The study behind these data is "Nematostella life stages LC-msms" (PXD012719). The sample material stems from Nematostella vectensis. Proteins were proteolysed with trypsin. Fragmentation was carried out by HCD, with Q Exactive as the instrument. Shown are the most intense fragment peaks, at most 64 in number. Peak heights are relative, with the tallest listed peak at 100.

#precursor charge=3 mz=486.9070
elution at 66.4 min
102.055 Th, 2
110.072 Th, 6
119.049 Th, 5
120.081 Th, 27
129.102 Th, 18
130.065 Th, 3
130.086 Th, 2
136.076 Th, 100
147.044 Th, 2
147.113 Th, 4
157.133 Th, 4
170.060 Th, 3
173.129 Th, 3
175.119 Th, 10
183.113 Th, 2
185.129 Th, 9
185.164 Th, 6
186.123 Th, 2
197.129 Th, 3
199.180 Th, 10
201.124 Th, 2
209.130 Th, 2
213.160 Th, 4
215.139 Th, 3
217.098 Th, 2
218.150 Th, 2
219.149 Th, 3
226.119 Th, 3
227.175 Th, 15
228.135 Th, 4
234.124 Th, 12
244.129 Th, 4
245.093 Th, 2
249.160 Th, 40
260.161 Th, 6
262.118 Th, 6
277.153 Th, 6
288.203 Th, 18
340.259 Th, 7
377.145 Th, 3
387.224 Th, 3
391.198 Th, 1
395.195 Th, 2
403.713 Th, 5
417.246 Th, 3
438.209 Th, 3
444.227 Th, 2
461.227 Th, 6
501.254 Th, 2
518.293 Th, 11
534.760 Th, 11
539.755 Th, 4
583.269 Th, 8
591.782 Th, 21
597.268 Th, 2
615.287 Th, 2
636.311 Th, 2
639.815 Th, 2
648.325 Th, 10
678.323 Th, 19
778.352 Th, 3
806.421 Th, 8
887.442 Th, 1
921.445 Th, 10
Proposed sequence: YLNFDKC(+57.02)TELR (secure)
PTMs: carbamidomethylation on C7; Backbone bonds with an ion: 10 of 10; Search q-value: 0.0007; Precursor neutral mass: 1457.699 Da
Fragment annotation: {"y(1)": 175.119, "y(2)": 288.203, "y(3)": 417.246, "y(4)": 518.293, "y(5)": 678.323, "y(6)": 806.421, "y(6)^2": 403.713, "y(7)": 921.445, "y(7)^2": 461.227, "y(8)^2": 534.760, "y(9)^2": 591.782, "y(10)^2": 648.325, "b(2)": 277.153, "b(3)": 391.198, "y(9)-NH3^2": 583.269, "y(10)-NH3^2": 639.815, "a(2)": 249.160, "internal LN": 228.135, "internal NF-CO": 234.124, "internal DK": 244.129, "internal NF": 262.118, "internal NFD": 377.145, "imm E": 102.055, "imm F": 120.081, "imm Y": 136.076}